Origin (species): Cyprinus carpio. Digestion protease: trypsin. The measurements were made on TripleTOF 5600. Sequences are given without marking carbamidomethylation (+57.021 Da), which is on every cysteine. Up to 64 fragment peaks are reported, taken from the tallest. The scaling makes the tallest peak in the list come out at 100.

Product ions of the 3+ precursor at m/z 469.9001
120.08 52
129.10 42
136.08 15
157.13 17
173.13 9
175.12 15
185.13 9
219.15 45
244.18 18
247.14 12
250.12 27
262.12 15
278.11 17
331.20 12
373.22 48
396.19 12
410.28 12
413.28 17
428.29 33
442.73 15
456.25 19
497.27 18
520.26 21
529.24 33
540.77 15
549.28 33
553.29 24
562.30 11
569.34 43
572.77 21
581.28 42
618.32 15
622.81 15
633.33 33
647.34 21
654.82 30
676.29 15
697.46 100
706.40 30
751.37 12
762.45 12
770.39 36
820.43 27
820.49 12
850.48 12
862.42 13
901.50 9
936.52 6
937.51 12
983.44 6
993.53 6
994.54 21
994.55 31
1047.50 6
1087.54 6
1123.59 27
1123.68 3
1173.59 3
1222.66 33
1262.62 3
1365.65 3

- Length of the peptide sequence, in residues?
  11 amino acid residues.

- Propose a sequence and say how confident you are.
  VFNYNHLM(ox)PTR
Match confidence: near certain
Lower-ranked matches: nothing close

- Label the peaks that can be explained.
  120.08: imm(F)
373.22: y3
219.15: a2
569.34: y5-64
581.28: y9^2
770.39: y6
549.28: y9-64^2
633.33: y5
706.40: y6-64
654.82: y10^2
520.26: y4
572.77: y9-17^2
136.08: imm(Y)
622.81: y10-64^2
175.12: y1
442.73: y7^2
247.14: b2
1047.50: y8

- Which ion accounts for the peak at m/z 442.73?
  The peak at m/z 442.73 is y7^2: the last 7 residues (NHLMPTR), charge 2+.

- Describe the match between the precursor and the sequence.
  The expected m/z is 469.8994, making the error +1.4 ppm.

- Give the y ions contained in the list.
  y1, y3, y4, y5, y6, y7, y8, y9 and y10.

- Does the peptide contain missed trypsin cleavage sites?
  Missed sites: 0.